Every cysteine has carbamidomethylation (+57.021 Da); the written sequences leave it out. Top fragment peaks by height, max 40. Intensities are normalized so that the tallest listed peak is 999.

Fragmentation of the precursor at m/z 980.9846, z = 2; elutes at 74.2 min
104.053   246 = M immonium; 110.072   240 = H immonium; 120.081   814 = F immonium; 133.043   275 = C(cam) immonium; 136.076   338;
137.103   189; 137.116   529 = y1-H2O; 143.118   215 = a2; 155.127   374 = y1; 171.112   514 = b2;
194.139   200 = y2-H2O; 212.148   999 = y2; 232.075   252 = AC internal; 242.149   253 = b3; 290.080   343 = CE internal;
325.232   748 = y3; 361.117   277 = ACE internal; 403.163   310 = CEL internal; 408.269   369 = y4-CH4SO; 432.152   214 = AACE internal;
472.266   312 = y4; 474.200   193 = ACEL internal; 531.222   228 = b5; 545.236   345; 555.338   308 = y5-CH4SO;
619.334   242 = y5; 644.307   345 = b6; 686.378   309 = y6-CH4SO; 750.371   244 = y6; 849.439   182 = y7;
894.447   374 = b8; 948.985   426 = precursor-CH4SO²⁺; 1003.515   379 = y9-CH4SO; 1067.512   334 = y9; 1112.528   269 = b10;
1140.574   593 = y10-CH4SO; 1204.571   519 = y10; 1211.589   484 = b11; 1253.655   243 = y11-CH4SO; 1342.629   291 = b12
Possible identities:
1) VAACELLHSMVMFM(+15.99)LGK(+8.01) - very high
Modifications: oxidation on M14 and a heavy SILAC label on K17; Molecular formula: C79[13C]6H141N19[15N]2O23S4; Error: +0.6 ppm; Explained intensity: 94%; Cleavages seen: 13 of 16; Protein: DNA-dependent protein kinase catalytic subunit (PRKDC, P78527); Species: Homo sapiens; Measured neutral mass: 1959.955 Da; Order not fixed by the main ion series: V1-A2, C4-E5, S9-M10

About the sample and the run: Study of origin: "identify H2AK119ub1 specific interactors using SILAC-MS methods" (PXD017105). Species sampled: Homo sapiens. The study seeks nuclear proteins that bind specifically to nucleosomes carrying H2A lysine 119 monoubiquitination. Immobilised unmodified H2A or H2AK119ub1 mononucleosomes were incubated with SILAC light or heavy 293T nuclear extracts, and the pull-downs were combined and analysed in forward and label-swapped reverse experiments, each in duplicate. Sample conditions: strain: HEK293T; material: nuclear extract pull-down; extract: mononucleosome pull-down, in-gel digest; bait: H2AK119ub1 mononucleosome and unmodified H2A mononucleosome mixed. The proteins were cleaved with trypsin. Fragmentation by HCD; spectra measured on Q Exactive.